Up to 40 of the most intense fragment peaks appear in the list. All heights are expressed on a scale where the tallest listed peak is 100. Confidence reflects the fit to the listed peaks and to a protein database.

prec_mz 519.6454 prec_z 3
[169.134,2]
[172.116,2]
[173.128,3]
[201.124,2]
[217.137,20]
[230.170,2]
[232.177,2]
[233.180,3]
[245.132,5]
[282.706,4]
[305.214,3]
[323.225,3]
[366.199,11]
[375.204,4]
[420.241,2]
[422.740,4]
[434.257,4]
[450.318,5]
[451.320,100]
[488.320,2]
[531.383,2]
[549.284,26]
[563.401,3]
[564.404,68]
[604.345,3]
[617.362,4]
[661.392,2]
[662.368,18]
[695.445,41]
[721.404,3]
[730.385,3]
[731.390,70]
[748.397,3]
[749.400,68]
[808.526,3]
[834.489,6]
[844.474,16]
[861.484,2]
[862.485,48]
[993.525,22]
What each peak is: [(173.128, "int IS-CO"), (201.124, "int IS"), (217.137, "int IM-CO"), (245.132, "int IM"), (282.706, "y2 2+"), (305.214, "intact tag"), (434.257, "b1"), (451.320, "y1"), (549.284, "b2"), (564.404, "y2"), (662.368, "b3"), (695.445, "y3"), (721.404, "a4"), (731.390, "b4-H2O"), (749.400, "b4"), (808.526, "y4"), (834.489, "a5"), (844.474, "b5-H2O"), (862.485, "b5"), (993.525, "b6")]
Matches:
1. [TMTpro]-EDISIMIK[TMTpro] - 99%
Modified residues: a TMTpro tag on the N-terminus and a TMTpro tag on K8
Formula: C57[13C]14H123N11[15N]4O20S
Mass error: +0.2 ppm
Share of listed intensity explained: 89%
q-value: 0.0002
Protein: Phosphatidylinositol 4-kinase alpha (Pi4ka, E9Q3L2)
Residues: 1405-1412
Taxon: Mus musculus
Order taken from the database: none

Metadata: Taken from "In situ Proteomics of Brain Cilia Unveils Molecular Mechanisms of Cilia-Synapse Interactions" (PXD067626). The analysed material came from Mus musculus. The digesting enzyme was trypsin. Fragmentation method: HCD.